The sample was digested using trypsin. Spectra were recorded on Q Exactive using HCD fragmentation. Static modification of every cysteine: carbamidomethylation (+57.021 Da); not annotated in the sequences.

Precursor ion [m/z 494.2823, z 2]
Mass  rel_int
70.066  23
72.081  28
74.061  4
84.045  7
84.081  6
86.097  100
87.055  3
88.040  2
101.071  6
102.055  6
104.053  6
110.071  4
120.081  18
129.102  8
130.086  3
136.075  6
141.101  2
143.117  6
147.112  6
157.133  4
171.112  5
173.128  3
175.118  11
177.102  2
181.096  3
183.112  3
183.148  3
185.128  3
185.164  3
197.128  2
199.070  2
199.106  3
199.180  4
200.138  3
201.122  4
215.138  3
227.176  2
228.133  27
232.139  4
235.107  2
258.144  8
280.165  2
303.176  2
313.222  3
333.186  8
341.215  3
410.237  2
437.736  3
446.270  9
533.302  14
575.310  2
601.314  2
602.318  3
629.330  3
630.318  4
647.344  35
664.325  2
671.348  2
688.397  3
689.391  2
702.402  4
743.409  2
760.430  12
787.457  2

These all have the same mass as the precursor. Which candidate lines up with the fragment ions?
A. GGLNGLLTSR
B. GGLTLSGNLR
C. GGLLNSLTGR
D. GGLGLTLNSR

GGLLNSLTGR, listed as C. Matches (b and y ions) = 3 for A, 3 for B, 9 for C and 3 for D.

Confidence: almost certain
Peak assignments: Imm-T at 74.061; Imm-L/I at 86.097; a2 at 87.055; internal GL-CO at 143.117; internal GL at 171.112; internal SL-CO at 173.128; y1 at 175.118; internal SL-H2O at 183.112; internal LT-H2O at 197.128; internal LL-CO at 199.180; a3 at 200.138; internal SL at 201.122; internal LT at 215.138; internal LL at 227.176; b3 at 228.133; y2 at 232.139; a4 at 313.222; y3 at 333.186; b4 at 341.215; y4 at 446.270; y5 at 533.302; y6-H2O at 629.330; y6-NH3 at 630.318; y6 at 647.344; y7 at 760.430